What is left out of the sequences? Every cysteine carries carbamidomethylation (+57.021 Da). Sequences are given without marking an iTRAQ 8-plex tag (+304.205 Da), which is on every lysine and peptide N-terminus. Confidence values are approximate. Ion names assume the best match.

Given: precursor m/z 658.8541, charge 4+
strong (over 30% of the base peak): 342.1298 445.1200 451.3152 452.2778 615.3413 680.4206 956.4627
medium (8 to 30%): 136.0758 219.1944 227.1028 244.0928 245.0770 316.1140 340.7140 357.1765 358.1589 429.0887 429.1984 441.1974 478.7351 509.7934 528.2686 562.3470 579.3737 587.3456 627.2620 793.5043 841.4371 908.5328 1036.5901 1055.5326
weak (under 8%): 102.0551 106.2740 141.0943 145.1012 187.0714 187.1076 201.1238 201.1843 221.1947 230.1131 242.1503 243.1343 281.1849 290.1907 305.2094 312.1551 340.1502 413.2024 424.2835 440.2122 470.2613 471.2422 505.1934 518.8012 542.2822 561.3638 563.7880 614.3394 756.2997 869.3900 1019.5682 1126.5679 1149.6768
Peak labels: 451.3152 (y1 +K), 579.3737 (y2 +Q), 290.1907 (y2(2+)), 680.4206 (y3 +T), 340.7140 (y3(2+)), 793.5043 (y4 +I), 908.5328 (y5 +D), 1036.5901 (y6 +Q), 518.8012 (y6(2+)), 1149.6768 (y7 +I), 452.2778 (b1 +F), 615.3413 (b2 +Y), 841.4371 (b4 +PE), 956.4627 (b5 +D), 1055.5326 (b6 +V), 1126.5679 (b7 +A), 561.3638 (y2-18), 562.3470 (y2-17), 1019.5682 (y6-17), 509.7934 (y6-18(2+)), 424.2835 (a1), 587.3456 (a2), 187.0714 (int. AD), 227.1028 (int. PE), 230.1131 (int. TQ), 242.1503 (int. IQ), 243.1343 (int. EL), 244.0928 (int. QD), 245.0770 (int. ED), 316.1140 (int. ADE), 340.1502 (int. DEL-18), 342.1298 (int. PED), 357.1765 (int. IQD), 358.1589 (int. DEL), 429.1984 (int. ADEL), 441.1974 (int. PEDV), 470.2613 (int. LIQD), 471.2422 (int. DELI), 505.1934 (int. YPED), 627.2620 (int. PEDVAD), 102.0551 (Imm-E), 136.0758 (Imm-Y), 305.2094 (cleaved tag)
Sequence: FYPEDVADELIQDITQK
P(correct): 0.99
Mass error: -0.8 ppm; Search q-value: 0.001; Protein match: Ezrin (Ezr, P31977); Position in protein: 84-100

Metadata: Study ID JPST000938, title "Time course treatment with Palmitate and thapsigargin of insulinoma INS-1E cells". The sample comes from Rattus rattus. The sample: material: INS-1E insulinoma cells; strain: INS-1E. enzyme=trypsin. Fragment spectra were generated by HCD and measured on LTQ Orbitrap Velos.